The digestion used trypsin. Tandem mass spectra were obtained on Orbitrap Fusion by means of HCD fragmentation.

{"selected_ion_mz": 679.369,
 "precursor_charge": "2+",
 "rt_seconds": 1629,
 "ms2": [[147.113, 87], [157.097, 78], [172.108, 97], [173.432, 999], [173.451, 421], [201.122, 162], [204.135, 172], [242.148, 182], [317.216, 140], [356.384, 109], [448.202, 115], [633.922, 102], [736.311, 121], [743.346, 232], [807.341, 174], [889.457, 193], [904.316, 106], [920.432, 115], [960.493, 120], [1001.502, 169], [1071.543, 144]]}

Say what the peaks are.
147.113 is y1, 204.135 is y2, 317.216 is y3, 889.457 is y8, 960.493 is y9, 157.097 is b2, 1071.543 is y10-17

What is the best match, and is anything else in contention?
* VGLQATDDIQIGK (high)

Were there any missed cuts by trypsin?
No missed sites.